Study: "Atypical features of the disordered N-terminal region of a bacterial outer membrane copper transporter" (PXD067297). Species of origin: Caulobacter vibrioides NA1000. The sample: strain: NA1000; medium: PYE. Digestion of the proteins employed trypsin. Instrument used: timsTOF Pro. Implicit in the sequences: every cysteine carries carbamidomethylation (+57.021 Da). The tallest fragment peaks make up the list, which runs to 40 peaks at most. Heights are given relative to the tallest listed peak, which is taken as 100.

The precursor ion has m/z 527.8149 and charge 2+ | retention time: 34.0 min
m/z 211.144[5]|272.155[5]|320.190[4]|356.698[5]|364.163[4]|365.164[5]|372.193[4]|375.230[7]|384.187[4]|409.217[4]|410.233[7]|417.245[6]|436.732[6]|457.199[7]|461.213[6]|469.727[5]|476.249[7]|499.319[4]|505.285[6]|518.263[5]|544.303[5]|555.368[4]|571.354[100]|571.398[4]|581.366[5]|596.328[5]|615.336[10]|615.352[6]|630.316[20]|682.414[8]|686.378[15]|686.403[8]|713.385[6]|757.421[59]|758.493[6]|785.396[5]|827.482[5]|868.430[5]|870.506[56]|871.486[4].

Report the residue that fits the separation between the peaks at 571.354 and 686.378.
That is a gap of 115.024, so it matches aspartate (D) (residue mass 115.027).

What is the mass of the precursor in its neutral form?
A neutral mass of 1053.615 Da follows from (m/z − 1.00728) × 2.

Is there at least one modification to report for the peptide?
No, none.

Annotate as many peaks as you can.
y3 +LSR at 375.230; y5 +PV at 571.354; y6 +D at 686.378; y7 +A at 757.421; y8 +L at 870.506

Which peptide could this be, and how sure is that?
{"AILADPVLSR": "99%"}

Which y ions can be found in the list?
y3, y5, y6, y7 and y8.

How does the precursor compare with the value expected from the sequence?
Theoretical m/z 527.8164; mass error -2.8 ppm.

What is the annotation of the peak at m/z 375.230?
The ion y3 gives the peak at m/z 375.230; it corresponds to the last 3 residues (LSR), charge 1+.